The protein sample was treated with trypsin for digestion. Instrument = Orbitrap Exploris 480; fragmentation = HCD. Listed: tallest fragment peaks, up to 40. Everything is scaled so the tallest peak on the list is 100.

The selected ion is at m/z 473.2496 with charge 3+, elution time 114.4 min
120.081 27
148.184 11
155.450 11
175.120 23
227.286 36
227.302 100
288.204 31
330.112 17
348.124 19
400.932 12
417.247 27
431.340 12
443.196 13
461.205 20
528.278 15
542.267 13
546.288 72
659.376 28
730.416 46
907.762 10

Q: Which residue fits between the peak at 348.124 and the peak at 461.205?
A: The distance between the peaks is 113.081, which fits the residue mass of leucine or isoleucine (L/I), 113.084.

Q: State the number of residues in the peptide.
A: It has 12 residues.

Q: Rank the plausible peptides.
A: ESMLVQALEELR
Chance of being right: 99%

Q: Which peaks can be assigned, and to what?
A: 175.120 = y(1), 288.204 = y(2), 417.247 = y(3), 546.288 = y(4), 659.376 = y(5), 730.416 = y(6), 348.124 = b(3), 461.205 = b(4), 528.278 = y(4)-18, 330.112 = b(3)-18, 443.196 = b(4)-18, 542.267 = b(5)-18

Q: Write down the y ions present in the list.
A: y1, y2, y3, y4, y5 and y6.

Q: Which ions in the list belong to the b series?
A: b3 and b4.

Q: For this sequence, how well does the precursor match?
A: From the calculated m/z, 473.2500, an error of -0.9 ppm follows.